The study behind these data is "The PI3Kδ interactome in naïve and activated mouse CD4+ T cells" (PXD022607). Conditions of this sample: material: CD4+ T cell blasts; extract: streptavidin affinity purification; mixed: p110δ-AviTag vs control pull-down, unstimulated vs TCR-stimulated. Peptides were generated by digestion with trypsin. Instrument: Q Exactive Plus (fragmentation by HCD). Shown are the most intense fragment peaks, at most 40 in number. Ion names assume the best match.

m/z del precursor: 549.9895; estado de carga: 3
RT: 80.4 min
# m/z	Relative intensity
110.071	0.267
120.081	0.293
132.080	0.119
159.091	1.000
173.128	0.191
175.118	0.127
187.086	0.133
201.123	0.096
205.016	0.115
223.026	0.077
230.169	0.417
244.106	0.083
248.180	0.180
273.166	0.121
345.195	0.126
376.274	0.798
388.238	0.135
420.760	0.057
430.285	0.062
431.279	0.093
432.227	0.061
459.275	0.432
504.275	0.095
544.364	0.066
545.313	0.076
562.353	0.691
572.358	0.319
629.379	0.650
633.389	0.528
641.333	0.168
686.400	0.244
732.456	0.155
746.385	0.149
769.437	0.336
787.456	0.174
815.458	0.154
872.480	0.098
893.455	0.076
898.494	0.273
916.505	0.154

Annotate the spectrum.
376.274 (y1 +K(tmt)), 562.353 (y2 +W), 633.389 (y3 +A), 732.456 (y4 +V), 388.238 (b2 +(tmt)-GT), 459.275 (b3 +A), 572.358 (b4 +L), 629.379 (b5 +G), 815.458 (b6 +W), 916.505 (b7 +T), 273.166 (y2-NH3^2+), 898.494 (b7-H2O), 431.279 (a3), 544.364 (a4), 173.128 (int TV-CO), 201.123 (int TV), 244.106 (int GW), 159.091 (immonium W), 230.169 (intact tag)

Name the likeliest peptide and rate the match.
(tmt)-GTALGWTVAWK(tmt) (confidence 99%)

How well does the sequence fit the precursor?
m/z (calc) = 549.9923; error = -5.1 ppm.

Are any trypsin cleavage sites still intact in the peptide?
None present.

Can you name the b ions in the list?
b2, b3, b4, b5, b6 and b7.

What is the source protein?
Streptavidin (P22629, Streptomyces avidinii), residues 94 to 104.